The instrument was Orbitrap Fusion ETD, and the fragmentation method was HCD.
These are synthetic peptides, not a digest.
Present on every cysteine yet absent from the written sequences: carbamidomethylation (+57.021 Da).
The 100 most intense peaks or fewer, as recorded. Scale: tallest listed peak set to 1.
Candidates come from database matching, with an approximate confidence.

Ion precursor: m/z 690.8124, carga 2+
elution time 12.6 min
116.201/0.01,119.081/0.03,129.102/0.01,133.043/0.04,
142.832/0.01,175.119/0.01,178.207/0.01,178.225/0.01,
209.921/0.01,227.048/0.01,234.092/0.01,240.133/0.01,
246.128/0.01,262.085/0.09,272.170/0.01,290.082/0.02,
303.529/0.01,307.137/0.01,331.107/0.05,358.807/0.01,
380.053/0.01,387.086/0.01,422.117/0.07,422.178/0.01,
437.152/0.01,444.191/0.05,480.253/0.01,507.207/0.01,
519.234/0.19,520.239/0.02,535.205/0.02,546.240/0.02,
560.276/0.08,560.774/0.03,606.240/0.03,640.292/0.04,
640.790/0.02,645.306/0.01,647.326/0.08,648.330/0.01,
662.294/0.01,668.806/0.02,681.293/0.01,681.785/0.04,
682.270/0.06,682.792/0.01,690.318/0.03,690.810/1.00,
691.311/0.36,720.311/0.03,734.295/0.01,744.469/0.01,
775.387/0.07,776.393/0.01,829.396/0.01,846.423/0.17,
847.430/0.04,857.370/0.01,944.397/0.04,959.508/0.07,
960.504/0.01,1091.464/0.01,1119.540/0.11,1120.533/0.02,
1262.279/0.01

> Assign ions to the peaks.
y1: 175.119
y3: 422.178
y4: 519.234
y5: 647.326
y6: 775.387
y7: 846.423
y8: 959.508
y8++: 480.253
y9: 1119.540
y9++: 560.276
y10++: 640.292
b2: 262.085
b3: 422.117
b4: 535.205
b5: 606.240
b6: 734.295
y7-NH3: 829.396
a2: 234.092
a4: 507.207
prec++: 690.810
C(cam) immonium: 133.043
y4 iso1: 520.239
y9++ iso1: 560.774
y10++ iso1: 640.790
y5 iso1: 648.330
prec++ iso1: 691.311
y6 iso1: 776.393
y7 iso1: 847.430
y8 iso1: 960.504
y9 iso1: 1120.533

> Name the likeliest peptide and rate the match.
1) TCCIAQKPSCR - 99%

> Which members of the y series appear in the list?
y1, y3, y4, y5, y6, y7, y8, y9 and y10.

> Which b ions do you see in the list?
b2, b3, b4, b5 and b6.

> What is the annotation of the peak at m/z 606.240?
The signal at m/z 606.240 is annotated b5: the first 5 residues (TCCIA), charge 1+.